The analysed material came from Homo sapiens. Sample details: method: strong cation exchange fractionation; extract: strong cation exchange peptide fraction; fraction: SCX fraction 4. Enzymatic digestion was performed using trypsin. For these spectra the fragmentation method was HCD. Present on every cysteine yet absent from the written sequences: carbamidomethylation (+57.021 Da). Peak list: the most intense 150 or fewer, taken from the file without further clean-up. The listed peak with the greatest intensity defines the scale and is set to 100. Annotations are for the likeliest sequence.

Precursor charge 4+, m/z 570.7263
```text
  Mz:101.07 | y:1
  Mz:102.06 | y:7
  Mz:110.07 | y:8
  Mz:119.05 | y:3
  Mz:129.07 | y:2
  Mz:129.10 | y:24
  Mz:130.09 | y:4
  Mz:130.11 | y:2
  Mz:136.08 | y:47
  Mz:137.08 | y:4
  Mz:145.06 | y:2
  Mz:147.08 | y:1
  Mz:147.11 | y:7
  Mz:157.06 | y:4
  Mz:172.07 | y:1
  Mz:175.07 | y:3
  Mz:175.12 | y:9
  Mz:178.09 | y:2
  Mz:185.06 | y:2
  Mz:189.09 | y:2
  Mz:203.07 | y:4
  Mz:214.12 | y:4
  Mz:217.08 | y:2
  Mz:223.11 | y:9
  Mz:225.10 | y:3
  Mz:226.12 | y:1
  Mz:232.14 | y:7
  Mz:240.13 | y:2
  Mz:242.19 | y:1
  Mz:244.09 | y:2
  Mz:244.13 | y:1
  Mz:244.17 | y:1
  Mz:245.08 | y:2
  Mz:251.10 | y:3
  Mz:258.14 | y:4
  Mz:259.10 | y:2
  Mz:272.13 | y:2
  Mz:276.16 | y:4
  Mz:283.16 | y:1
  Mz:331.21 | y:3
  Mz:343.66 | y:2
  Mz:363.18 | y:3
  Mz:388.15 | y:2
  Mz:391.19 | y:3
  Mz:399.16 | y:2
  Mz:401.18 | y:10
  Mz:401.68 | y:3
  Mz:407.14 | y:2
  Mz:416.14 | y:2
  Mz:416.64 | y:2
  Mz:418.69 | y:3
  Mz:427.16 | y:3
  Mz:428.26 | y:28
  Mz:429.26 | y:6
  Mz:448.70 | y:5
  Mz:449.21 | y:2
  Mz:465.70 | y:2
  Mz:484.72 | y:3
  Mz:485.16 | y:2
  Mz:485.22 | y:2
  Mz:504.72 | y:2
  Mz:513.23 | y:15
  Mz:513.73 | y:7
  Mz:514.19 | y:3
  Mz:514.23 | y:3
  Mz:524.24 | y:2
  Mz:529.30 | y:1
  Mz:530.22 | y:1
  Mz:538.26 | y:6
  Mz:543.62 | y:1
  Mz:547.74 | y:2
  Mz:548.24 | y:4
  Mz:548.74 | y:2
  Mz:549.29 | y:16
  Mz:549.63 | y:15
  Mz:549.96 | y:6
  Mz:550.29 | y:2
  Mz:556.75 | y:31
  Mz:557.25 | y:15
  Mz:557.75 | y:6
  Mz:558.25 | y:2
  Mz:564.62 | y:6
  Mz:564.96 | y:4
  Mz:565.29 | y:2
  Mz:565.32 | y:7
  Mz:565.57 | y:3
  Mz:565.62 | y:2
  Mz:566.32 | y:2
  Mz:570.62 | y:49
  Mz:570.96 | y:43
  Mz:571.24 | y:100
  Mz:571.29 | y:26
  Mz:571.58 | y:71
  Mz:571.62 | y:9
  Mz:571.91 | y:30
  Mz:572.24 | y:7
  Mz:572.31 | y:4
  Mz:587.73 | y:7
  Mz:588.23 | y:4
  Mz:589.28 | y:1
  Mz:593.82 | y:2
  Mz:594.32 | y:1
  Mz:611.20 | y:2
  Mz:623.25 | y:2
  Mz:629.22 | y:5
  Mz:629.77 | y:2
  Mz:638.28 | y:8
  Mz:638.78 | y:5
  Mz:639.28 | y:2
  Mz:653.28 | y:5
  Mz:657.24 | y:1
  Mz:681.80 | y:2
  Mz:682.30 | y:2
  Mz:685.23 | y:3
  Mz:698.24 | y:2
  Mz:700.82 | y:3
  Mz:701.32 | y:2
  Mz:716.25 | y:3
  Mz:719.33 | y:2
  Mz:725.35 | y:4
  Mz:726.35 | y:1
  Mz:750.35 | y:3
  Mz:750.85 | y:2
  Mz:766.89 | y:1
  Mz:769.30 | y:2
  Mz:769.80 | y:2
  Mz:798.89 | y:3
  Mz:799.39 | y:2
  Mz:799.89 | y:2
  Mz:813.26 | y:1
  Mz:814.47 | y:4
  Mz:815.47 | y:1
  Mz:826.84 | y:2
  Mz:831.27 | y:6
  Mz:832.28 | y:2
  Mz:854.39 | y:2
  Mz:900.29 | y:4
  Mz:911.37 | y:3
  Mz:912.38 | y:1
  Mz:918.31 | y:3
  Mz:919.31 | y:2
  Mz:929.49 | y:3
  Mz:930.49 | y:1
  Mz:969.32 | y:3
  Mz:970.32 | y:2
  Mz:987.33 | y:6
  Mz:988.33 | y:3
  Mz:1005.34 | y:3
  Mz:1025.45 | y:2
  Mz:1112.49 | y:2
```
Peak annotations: 102.06 (immonium E) | 110.07 (immonium H) | 136.08 (immonium Y) | 137.08 (immonium Y M+1) | 145.06 (internal SG) | 172.07 (internal GN) | 175.07 (a2) | 175.12 (y1) | 185.06 (b2-H2O) | 203.07 (b2) | 223.11 (internal SY-CO) | 225.10 (internal SH) | 232.14 (y2) | 244.09 (internal NE) | 251.10 (internal SY) | 259.10 (internal SGN) | 283.16 (y5^2) | 331.21 (y3) | 363.18 (y6^2) | 388.15 (internal SGNE) | 399.16 (a4) | 407.14 (b8-H2O^2) | 416.14 (b8^2) | 416.64 (b8^2 M+1) | 418.69 (y7-H2O^2) | 427.16 (b4) | 428.26 (y4) | 429.26 (y4 M+1) | 484.72 (y8^2) | 485.22 (y8^2 M+1) | 504.72 (y9-NH3^2) | 513.23 (y9^2) | 513.73 (y9^2 M+1) | 514.19 (b5) | 514.23 (y9^2 M+2) | 547.74 (y10-H2O^2) | 548.24 (y10-NH3^2) | 548.74 (y10-NH3^2 M+1) | 556.75 (y10^2) | 557.25 (y10^2 M+1) | 557.75 (y10^2 M+2) | 558.25 (y10^2 M+3) | 565.32 (y5) | 566.32 (y5 M+1) | 611.20 (b6-H2O) | 629.22 (b6) | 629.77 (y11-NH3^2) | 638.28 (y11^2) | 638.78 (y11^2 M+1) | 639.28 (y11^2 M+2) | 681.80 (y12^2) | 682.30 (y12^2 M+1) | 698.24 (b7-H2O) | 716.25 (b7) | 725.35 (y6) | 726.35 (y6 M+1) | 813.26 (b8-H2O) | 831.27 (b8) | 832.28 (b8 M+1) | 854.39 (y7) | 900.29 (b9-H2O) | 918.31 (b9) | 919.31 (b9 M+1) | 987.33 (b10-H2O) | 988.33 (b10-H2O M+1) | 1005.34 (b10) | 1025.45 (y9) | 1112.49 (y10)
Rank 1: SDSHSDSDSSYSGNECHPVGR (99%)
Modified residues: only the fixed ones
Formula: C88H130N30O40S
Theoretical neutral mass: 2278.8781 Da
Matched intensity: 37%
Cleavages seen: 18 of 20
From protein: Leukocyte receptor cluster member 8 (LENG8, Q96PV6)
Location: 435-455
Species: Homo sapiens